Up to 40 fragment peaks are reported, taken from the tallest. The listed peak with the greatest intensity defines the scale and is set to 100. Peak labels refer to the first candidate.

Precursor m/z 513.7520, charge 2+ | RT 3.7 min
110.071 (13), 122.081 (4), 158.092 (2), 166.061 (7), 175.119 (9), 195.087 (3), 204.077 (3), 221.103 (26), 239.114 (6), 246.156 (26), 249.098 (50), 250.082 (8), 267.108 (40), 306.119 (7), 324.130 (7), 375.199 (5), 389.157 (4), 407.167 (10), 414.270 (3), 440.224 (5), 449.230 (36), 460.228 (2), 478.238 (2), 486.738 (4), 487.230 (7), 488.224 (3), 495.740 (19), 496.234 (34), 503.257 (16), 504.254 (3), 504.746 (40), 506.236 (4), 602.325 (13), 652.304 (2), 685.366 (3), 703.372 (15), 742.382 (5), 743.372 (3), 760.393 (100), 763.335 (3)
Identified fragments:
mz,ion
175.12,y1
246.16,y2
375.20,y3
503.26,y4
602.33,y5
703.37,y6
760.39,y7
449.23,y8 2+
267.11,b2
324.13,b3
652.30,b6
158.09,y1-NH3
685.37,y6-H2O
742.38,y7-H2O
743.37,y7-NH3
440.22,y8-H2O 2+
249.10,b2-H2O
306.12,b3-H2O
407.17,b4-H2O
506.24,b5-H2O
763.34,b7-H2O
239.11,a2
504.75,precursor-H2O 2+
195.09,int HG
110.07,imm. H
Likeliest peptide: EHGTVQEAR
P(correct): 0.99
PTMs: none | Formula: C41H67N15O16 | Calculated mass: 1025.4890 Da | Precursor error: +0.4 ppm | Matched intensity: 77% | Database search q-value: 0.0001 | Order not fixed by the main ion series: none

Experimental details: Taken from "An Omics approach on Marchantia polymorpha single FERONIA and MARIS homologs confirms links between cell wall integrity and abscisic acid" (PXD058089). Species of origin: Marchantia polymorpha. The sample: run type: fraction series; material: thallus with rhizoids; pooled conditions: Tak-1, Tak-2, Mpfer-1, Mpmri-1; extract: strong cation exchange fractionation; fraction: SCX fraction 6. Peptides were produced with trypsin as the protease. Spectra were recorded on Q Exactive Plus using HCD fragmentation.